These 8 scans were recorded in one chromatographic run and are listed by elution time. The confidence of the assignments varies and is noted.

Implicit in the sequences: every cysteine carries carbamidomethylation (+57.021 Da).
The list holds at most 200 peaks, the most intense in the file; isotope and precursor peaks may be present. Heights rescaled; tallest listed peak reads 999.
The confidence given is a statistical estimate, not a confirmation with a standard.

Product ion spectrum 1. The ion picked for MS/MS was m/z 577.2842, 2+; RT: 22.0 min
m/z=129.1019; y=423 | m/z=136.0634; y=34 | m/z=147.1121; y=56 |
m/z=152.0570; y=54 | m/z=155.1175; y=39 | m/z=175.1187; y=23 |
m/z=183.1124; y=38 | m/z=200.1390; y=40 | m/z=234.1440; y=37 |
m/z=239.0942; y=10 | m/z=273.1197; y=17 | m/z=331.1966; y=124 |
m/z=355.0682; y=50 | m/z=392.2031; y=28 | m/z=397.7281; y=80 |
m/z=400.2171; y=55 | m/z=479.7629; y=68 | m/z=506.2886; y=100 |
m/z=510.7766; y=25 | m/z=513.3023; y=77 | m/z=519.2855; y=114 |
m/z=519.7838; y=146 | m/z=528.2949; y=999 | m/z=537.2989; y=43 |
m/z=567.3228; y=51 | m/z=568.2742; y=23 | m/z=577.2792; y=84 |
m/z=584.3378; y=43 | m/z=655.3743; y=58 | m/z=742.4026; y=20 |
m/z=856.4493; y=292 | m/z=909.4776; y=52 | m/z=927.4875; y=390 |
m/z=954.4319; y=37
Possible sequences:
1. KAGGSAALS(+79.97)PSK: 99%
Assigned peaks: {"129.1019": "y1-18", "147.1121": "y1", "183.1124": "b2-17", "200.1390": "b2", "234.1440": "y2", "273.1197": "int(AGGS)", "331.1966": "y3", "400.2171": "y4-98", "513.3023": "y5-98", "528.2949": "parent-98^2+", "568.2742": "parent-18^2+", "577.2792": "parent^2+", "584.3378": "y6-98", "655.3743": "y7-98", "742.4026": "y8-98", "856.4493": "y10-98", "909.4776": "b11-98", "927.4875": "y11-98", "954.4319": "y10"}

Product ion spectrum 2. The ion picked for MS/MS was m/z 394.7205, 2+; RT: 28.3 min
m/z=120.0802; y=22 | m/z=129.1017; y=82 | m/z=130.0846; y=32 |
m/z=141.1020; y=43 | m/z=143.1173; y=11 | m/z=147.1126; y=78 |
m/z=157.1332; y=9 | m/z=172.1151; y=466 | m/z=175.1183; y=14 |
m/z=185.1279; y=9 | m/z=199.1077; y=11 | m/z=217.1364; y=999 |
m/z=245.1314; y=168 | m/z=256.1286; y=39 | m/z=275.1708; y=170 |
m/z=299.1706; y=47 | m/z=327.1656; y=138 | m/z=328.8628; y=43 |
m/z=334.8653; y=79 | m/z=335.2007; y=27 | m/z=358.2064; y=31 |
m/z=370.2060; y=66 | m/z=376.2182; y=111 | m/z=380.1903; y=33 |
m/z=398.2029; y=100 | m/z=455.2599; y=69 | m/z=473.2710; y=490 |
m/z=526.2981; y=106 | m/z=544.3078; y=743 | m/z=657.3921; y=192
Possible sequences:
1. MIAPTGAK: 99%
Assigned peaks: {"129.1017": "y1-18", "130.0846": "y1-17", "147.1126": "y1", "157.1332": "int(IA-28)", "185.1279": "int(IA)", "199.1077": "int(PT)", "217.1364": "a2", "245.1314": "b2", "256.1286": "int(PTG)", "275.1708": "y3", "327.1656": "int(APTG)", "358.2064": "y4-18", "376.2182": "y4", "455.2599": "y5-18", "473.2710": "y5", "526.2981": "y6-18", "544.3078": "y6", "657.3921": "y7"}

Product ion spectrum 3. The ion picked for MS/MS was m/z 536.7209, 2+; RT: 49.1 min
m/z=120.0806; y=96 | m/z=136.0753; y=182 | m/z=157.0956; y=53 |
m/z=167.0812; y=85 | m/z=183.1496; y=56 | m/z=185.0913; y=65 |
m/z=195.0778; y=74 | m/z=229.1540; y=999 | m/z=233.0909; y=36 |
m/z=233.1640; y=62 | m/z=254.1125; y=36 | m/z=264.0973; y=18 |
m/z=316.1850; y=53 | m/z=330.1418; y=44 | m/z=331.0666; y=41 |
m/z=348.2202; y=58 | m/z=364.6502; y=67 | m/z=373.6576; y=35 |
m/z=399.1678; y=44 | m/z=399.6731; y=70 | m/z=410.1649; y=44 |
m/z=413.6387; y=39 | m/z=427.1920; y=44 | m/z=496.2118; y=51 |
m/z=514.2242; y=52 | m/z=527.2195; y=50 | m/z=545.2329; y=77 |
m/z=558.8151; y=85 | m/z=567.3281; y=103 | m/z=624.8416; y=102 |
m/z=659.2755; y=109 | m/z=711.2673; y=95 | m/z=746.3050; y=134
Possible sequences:
1. YS(+79.97)PSQNSPI: 25%
Assigned peaks: {"136.0753": "imm. Y", "157.0956": "int(PS-28)", "167.0812": "int(PS-18)", "185.0913": "int(PS)", "229.1540": "y2", "233.0909": "b2-98", "316.1850": "y3", "330.1418": "b3-98", "331.0666": "b2", "427.1920": "int(PSQN)", "514.2242": "int(PSQNS)", "545.2329": "b5-98", "659.2755": "b6-98", "746.3050": "b7-98"}

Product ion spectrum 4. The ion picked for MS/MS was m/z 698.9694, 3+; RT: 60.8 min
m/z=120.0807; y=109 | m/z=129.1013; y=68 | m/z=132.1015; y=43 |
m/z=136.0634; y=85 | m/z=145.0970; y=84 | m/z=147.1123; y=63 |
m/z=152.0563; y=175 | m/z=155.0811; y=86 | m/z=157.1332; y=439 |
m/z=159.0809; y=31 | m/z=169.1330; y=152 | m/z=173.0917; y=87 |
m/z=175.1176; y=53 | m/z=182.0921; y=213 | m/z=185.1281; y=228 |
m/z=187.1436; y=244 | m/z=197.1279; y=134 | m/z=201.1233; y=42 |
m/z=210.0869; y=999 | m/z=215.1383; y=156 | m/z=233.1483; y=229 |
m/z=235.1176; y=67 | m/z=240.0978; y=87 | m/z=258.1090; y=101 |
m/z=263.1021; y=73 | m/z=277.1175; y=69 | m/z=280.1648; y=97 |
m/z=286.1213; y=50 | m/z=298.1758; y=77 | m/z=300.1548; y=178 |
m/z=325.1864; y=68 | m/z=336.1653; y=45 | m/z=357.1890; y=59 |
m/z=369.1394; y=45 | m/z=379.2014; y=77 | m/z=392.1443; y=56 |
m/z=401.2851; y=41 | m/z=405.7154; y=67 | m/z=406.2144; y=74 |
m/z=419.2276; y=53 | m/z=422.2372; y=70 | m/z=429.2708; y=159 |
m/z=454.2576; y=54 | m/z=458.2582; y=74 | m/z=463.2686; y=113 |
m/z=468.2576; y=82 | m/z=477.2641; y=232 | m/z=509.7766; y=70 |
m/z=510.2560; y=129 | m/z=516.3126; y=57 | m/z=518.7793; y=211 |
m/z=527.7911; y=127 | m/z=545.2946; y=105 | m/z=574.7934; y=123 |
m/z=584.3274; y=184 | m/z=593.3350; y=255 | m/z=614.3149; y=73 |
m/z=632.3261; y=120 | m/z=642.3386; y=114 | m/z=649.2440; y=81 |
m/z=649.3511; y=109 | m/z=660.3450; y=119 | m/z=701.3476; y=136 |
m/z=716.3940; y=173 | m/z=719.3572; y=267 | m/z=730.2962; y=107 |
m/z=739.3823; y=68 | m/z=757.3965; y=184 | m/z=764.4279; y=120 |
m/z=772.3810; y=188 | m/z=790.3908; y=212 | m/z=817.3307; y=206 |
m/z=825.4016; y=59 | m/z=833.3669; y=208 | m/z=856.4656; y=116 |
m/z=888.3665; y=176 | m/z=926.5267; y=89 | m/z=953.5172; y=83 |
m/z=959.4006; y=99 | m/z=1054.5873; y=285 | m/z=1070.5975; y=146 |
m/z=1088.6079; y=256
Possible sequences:
1. ALDFEQEMATAASSSS(+79.97)LEK: 90%
2. ALDFEQEMATAASSS(+79.97)SLEK: 10%
Assigned peaks under the best match: {"120.0807": "imm. F", "129.1013": "y1-18", "147.1123": "y1", "157.1332": "a2", "185.1281": "b2", "300.1548": "b3", "392.1443": "int(DFE)", "458.2582": "y4-98", "545.2946": "y5-98", "632.3261": "y6-98", "719.3572": "y7-98", "730.2962": "y6", "790.3908": "y8-98", "817.3307": "y7", "833.3669": "b7", "888.3665": "y8", "959.4006": "y9"}

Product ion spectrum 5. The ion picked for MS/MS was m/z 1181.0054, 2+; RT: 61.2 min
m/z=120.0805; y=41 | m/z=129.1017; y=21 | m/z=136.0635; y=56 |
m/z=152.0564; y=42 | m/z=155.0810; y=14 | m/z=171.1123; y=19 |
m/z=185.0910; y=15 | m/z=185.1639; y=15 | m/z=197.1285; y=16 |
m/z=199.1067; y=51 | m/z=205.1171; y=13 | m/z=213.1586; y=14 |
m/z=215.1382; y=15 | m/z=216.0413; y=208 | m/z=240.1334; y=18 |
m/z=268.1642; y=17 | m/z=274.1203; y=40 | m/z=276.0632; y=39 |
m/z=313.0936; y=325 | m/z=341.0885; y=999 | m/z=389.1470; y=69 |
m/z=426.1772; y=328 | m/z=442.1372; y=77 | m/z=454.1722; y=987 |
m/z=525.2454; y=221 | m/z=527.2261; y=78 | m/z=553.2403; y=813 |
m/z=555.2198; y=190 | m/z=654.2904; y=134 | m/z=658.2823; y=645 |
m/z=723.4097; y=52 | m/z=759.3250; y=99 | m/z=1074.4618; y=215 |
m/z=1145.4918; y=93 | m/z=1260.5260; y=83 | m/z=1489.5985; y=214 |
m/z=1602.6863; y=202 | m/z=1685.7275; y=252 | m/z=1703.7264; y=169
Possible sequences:
1. LCDFGSASHVADNDITPY(+79.97)LVS: 90%
Assigned peaks: {"120.0805": "imm. F", "205.1171": "y2", "216.0413": "imm. Y(ph)", "274.1203": "b2", "389.1470": "b3", "442.1372": "int(TPY(+79.97))", "454.1722": "int(PY(+79.97)L)", "553.2403": "int(PY(+79.97)LV)", "555.2198": "int(ITPY(+79.97))", "658.2823": "y5", "759.3250": "y6", "1074.4618": "b10", "1145.4918": "b11", "1260.5260": "b12", "1489.5985": "b14", "1602.6863": "b15", "1685.7275": "b16-18", "1703.7264": "b16"}

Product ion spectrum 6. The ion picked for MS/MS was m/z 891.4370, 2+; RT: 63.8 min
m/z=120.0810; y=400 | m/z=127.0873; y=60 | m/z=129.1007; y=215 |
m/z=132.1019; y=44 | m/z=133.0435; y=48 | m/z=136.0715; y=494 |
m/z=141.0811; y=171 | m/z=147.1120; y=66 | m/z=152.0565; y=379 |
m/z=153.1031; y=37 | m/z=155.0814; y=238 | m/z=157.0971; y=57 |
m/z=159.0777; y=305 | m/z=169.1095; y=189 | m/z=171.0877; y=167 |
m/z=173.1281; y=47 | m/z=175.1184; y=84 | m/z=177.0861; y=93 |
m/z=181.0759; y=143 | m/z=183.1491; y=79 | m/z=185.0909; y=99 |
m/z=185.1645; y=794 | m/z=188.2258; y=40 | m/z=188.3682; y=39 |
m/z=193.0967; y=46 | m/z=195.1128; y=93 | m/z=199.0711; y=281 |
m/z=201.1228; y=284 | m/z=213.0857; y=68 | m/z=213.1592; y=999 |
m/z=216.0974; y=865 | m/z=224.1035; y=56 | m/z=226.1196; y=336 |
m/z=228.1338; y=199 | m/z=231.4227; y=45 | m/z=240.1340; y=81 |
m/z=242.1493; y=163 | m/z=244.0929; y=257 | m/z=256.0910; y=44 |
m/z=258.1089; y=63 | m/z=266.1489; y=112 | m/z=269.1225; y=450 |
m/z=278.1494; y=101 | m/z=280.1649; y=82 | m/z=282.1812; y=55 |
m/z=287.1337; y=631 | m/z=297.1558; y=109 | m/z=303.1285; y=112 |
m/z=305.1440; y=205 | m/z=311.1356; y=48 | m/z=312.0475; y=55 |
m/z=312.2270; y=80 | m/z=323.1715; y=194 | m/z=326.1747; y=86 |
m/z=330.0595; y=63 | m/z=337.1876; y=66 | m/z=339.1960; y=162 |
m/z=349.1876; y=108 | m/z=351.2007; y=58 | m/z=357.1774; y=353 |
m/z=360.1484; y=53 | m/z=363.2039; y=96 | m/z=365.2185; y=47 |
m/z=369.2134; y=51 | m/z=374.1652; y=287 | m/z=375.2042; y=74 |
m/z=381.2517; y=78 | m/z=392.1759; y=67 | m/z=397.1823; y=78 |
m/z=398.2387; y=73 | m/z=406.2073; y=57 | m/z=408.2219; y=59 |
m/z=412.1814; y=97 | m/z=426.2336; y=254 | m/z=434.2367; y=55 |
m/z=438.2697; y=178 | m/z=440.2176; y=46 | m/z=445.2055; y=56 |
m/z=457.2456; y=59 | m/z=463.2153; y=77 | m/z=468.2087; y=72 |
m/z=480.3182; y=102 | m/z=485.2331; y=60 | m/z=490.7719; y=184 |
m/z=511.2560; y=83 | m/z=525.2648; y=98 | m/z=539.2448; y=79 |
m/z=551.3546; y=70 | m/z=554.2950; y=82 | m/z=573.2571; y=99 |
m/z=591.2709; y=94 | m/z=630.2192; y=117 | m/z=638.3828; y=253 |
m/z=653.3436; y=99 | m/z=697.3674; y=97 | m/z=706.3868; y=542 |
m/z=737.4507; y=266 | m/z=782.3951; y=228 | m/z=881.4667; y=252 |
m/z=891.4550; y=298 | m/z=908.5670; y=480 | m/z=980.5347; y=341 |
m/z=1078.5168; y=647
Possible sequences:
1. VIVGSLS(+79.97)VQDLQASQSA: 85%
2. VIVGS(+79.97)LSVQDLQASQSA: 15%
Assigned peaks under the best match: {"159.0777": "y2-18", "177.0861": "y2", "185.1645": "a2", "213.1592": "b2", "287.1337": "y3-18", "303.1285": "int(SQS)", "305.1440": "y3", "312.2270": "b3", "357.1774": "int(QDL)", "374.1652": "y4-18", "392.1759": "y4", "438.2697": "b5-18", "445.2055": "y5-18", "463.2153": "y5", "485.2331": "int(QDLQ)", "551.3546": "b6-18", "573.2571": "y6-18", "591.2709": "y6", "638.3828": "b7-98", "737.4507": "b8-98", "980.5347": "b10-98", "1078.5168": "b10"}

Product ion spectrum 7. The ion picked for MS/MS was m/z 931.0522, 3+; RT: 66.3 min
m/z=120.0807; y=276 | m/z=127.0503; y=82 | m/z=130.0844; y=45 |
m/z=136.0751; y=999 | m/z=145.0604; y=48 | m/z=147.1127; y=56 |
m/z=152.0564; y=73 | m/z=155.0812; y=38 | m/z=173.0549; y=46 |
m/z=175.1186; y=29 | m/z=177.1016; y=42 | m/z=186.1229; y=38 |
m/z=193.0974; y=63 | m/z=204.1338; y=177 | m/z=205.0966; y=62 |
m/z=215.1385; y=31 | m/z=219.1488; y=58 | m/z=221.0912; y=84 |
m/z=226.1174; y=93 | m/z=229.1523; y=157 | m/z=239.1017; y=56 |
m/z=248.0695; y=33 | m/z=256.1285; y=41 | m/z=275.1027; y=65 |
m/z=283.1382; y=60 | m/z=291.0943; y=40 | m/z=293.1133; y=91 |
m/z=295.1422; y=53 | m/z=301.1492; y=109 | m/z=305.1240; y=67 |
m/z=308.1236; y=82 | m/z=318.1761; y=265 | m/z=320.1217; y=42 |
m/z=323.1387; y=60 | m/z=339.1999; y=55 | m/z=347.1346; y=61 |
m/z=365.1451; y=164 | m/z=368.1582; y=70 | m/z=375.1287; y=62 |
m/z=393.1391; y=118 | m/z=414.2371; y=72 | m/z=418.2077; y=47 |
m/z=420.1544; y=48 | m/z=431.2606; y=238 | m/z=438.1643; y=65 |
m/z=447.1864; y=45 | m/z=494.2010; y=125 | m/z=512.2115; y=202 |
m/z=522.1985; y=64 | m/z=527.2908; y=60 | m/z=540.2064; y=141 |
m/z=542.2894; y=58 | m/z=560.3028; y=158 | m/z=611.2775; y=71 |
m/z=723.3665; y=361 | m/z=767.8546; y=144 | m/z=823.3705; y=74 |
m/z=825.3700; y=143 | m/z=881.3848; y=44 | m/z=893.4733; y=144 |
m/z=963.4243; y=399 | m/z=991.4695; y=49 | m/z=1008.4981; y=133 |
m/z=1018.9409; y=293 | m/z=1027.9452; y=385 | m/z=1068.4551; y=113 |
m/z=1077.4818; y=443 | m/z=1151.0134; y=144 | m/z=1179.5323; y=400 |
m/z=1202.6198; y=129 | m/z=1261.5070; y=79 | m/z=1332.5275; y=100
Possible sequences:
1. NGYGFVEFEDS(+79.97)RDADDAVYELNGK via the M+1 peak: 90%
Assigned peaks: {"120.0807": "imm. F", "130.0844": "y1-17", "136.0751": "imm. Y", "147.1127": "y1", "177.1016": "int(GF-28)", "186.1229": "y2-18", "193.0974": "int(GY-28)", "204.1338": "y2", "205.0966": "int(GF)", "221.0912": "int(GY)", "275.1027": "int(YE-18)", "293.1133": "int(YE)", "301.1492": "y3-17", "318.1761": "y3", "368.1582": "int(YGF)", "375.1287": "b4-17", "414.2371": "y4-17", "431.2606": "y4", "522.1985": "b5-17", "542.2894": "y5-18", "560.3028": "y5", "723.3665": "y6", "767.8546": "y14-98^2+", "825.3700": "y15-98^2+", "893.4733": "y8", "963.4243": "y17-98^2+", "991.4695": "y9-17", "1008.4981": "y9", "1027.9452": "y18-98^2+", "1077.4818": "y19-98^2+", "1151.0134": "y20-98^2+", "1179.5323": "y21-98^2+"}

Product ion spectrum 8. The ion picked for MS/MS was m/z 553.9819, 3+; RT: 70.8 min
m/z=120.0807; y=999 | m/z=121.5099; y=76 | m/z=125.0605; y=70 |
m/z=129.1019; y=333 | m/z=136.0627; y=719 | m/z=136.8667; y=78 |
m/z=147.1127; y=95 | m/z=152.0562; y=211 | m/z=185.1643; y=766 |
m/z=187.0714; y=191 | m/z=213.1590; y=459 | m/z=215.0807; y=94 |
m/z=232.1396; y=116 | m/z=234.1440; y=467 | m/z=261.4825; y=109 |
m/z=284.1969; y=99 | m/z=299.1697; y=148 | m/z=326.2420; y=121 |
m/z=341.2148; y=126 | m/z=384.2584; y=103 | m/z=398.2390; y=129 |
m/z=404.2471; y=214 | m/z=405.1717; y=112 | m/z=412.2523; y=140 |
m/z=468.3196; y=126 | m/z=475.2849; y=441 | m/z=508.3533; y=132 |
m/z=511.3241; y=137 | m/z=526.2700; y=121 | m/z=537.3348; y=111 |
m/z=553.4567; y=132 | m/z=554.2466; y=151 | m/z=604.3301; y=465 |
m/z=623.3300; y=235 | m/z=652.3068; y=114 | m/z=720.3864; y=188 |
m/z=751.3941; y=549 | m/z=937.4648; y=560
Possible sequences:
1. VLIVAAGVGEFEAGISK: 99%
Assigned peaks: {"120.0807": "imm. F", "129.1019": "y1-18", "147.1127": "y1", "185.1643": "a2", "187.0714": "int(GE)", "213.1590": "b2", "234.1440": "y2", "284.1969": "int(IVA)", "299.1697": "int(VAAG)", "326.2420": "b3", "404.2471": "y4", "475.2849": "y5", "604.3301": "y6", "751.3941": "y7", "937.4648": "y9"}

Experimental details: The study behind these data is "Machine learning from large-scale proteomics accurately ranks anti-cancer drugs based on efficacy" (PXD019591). The sample was obtained from Homo sapiens. Experimental condition: material: cancer cell line. The peptides come from proteins digested with trypsin. Tandem mass spectra were obtained on Q Exactive Plus.